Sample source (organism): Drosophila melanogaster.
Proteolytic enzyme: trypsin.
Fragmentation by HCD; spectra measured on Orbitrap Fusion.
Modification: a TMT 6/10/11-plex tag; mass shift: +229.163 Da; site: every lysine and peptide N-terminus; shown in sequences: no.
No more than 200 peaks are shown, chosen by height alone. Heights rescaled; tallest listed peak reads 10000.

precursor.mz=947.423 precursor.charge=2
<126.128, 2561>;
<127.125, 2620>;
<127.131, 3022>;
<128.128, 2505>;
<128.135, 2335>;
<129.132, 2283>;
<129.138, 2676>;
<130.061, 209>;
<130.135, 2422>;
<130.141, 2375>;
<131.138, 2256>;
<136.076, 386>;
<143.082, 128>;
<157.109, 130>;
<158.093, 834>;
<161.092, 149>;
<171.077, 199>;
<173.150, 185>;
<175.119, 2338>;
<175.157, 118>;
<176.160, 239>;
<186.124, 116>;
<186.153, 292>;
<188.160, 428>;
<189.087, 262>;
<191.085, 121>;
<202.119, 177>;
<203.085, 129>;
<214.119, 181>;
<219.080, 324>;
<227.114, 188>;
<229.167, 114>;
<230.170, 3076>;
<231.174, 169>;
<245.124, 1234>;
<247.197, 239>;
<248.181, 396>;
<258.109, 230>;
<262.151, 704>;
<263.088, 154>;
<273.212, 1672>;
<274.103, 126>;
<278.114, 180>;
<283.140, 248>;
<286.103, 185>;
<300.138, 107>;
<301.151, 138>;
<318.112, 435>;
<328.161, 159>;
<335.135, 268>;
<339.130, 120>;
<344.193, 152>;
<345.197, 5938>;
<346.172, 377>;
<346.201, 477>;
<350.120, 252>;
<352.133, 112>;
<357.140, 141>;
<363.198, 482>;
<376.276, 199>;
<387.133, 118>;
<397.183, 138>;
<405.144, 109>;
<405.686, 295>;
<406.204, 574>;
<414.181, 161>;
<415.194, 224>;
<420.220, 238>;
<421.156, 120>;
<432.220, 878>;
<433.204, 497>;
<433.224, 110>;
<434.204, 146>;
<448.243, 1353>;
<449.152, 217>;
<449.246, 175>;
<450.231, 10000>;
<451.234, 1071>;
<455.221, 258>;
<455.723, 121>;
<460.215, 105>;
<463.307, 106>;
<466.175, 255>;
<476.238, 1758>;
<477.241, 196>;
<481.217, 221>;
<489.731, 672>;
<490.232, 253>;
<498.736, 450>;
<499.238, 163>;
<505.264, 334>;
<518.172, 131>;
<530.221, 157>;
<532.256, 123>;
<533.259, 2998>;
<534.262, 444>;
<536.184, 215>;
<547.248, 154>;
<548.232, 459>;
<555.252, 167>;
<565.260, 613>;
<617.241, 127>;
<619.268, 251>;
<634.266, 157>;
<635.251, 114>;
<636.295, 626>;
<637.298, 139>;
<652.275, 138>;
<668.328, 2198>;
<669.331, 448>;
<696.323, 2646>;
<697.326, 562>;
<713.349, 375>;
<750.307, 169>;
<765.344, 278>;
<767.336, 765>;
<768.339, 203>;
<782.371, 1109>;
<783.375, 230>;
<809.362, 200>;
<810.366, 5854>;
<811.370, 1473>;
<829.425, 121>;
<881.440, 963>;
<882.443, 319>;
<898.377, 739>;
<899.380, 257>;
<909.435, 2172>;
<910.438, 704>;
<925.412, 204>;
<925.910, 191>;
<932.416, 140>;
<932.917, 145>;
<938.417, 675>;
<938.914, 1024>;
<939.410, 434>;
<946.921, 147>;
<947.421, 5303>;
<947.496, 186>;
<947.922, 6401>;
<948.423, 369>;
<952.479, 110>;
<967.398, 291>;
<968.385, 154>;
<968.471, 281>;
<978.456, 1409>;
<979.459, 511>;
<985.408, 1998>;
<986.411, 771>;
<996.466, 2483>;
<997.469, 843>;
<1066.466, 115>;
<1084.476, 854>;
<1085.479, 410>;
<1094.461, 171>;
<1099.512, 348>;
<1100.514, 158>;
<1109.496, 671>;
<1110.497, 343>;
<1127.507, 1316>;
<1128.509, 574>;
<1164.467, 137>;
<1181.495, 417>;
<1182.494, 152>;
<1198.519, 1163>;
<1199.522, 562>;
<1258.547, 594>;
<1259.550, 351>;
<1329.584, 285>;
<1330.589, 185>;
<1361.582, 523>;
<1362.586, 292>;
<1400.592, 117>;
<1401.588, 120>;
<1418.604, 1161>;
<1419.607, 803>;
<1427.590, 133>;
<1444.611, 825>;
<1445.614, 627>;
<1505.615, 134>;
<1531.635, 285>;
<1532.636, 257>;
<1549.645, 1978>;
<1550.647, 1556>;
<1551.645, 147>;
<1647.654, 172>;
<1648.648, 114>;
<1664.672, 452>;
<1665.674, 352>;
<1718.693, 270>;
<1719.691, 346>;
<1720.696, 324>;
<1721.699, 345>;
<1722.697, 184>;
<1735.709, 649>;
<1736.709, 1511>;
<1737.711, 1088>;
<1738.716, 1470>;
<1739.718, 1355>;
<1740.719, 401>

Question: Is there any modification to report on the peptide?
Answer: Modifications to report: none.

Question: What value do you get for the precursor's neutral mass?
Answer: Mass (neutral) 1892.831 Da, computed as (m/z − 1.00728) × 2.

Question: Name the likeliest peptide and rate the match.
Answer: DMGYNVSMMADSTSR
Certainty: near certain
Other possibilities: none

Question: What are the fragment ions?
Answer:
| m/z | ion |
|---|---|
| 450.231 | y4 |
| 947.922 | parent++ isotope |
| 345.197 | b1 |
| 810.366 | b5 |
| 947.421 | parent++ |
| 230.170 | tag ion |
| 127.131 | reporter |
| 533.259 | b3 |
| 129.138 | reporter |
| 696.323 | b4 |
| 127.125 | reporter |
| 126.128 | reporter |
| 128.128 | reporter |
| 996.466 | b7 |
| 130.135 | reporter |
| 130.141 | reporter |
| 175.119 | y1 |
| 128.135 | reporter |
| 129.132 | reporter |
| 131.138 | reporter |
| 668.328 | a4 |
| 909.435 | b6 |
| 985.408 | y9 |
| 1549.645 | y14 |
| 476.238 | b2 |
| 1550.647 | y14 isotope |
| 811.370 | b5 isotope |
| 978.456 | b7-H2O |
| 448.243 | a2 |
| 1127.507 | b8 |
| 245.124 | y2-NH3 |
| 1198.519 | y11 |
| 1418.604 | y13 |
| 782.371 | a5 |
| 451.234 | y4 isotope |
| 938.914 | parent-NH3++ |
| 881.440 | a6 |
| 432.220 | y4-H2O |
| 1084.476 | y10 |
| 997.469 | b7 isotope |
| 158.093 | y1-NH3 |
| 1444.611 | b11 |
| 1419.607 | y13 isotope |
| 986.411 | y9 isotope |
| 767.336 | y7 |
| 898.377 | y8 |
| 262.151 | y2 |
| 910.438 | b6 isotope |
| 938.417 | parent-H2O++ |
| 1109.496 | b8-H2O |
| 1445.614 | b11 isotope |
| 636.295 | y6 |
| 565.260 | y5 |
| 1258.547 | b9 |
| 1128.509 | b8 isotope |
| 697.326 | b4 isotope |
| 1199.522 | y11 isotope |
| 1361.582 | y12 |
| 979.459 | b7-H2O isotope |
| 433.204 | y4-NH3 |
| 363.198 | y3 |
| 346.201 | b1 isotope |
| 548.232 | y5-NH3 |
| 669.331 | a4 isotope |
| 534.262 | b3 isotope |
| 318.112 | internal MAD |
| 939.410 | parent-NH3++ isotope |
| 1181.495 | y11-NH3 |
| 1085.479 | y10 isotope |
| 136.076 | imm. Y |
| 346.172 | y3-NH3 |
| 948.423 | parent++ 2nd isotope |
| 1259.550 | b9 isotope |
| 1099.512 | a8 |
| 1110.497 | b8-H2O isotope |
| 505.264 | a3 |
| 219.080 | internal SM |
| 882.443 | a6 isotope |
| 1362.586 | y12 isotope |
| 967.398 | y9-H2O |
| 1329.584 | b10 |
| 1531.635 | b12 |
| 968.471 | a7 |
| 335.135 | internal GYN |
| 189.087 | internal ST |
| 899.380 | y8 isotope |
| 1532.636 | b12 isotope |
| 466.175 | internal MGYN |
| 350.120 | internal SMM |
| 619.268 | y6-NH3 |
| 283.140 | internal NVS-H2O |
| 783.375 | a5 isotope |
| 449.152 | internal MMAD |
| 768.339 | y7 isotope |
| 171.077 | internal ST-H2O |
| 477.241 | b2 isotope |
| 1330.589 | b10 isotope |
| 214.119 | internal NV |
| 278.114 | internal YN |
| 449.246 | a2 isotope |
| 231.174 | tag ion isotope |
| 750.307 | y7-NH3 |
| 1100.514 | a8 isotope |
| 547.248 | y5-H2O |
| 263.088 | internal MM |
| 968.385 | y9-NH3 |
| 1182.494 | y11-NH3 isotope |
| 161.092 | internal ST-CO |
| 1551.645 | y14 2nd isotope |
| 434.204 | internal GYNV |
| 637.298 | y6 isotope |
| 301.151 | internal NVS |
| 1427.590 | b11-NH3 |
| 157.109 | y1-H2O |
| 203.085 | internal MA |
| 274.103 | internal ADS |
| 191.085 | internal SM-CO |
| 421.156 | internal SMMA |
| 1401.588 | y13-NH3 |
| 1400.592 | y13-H2O |
| 186.124 | internal NV-CO |
| 1066.466 | y10-H2O |
| 352.133 | internal MGY |
| 433.224 | y4-H2O isotope |
| 405.144 | internal MADS |

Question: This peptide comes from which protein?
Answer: V-type proton ATPase catalytic subunit A isoform 2 (Vha68-2, Q27331), residues 336 to 350.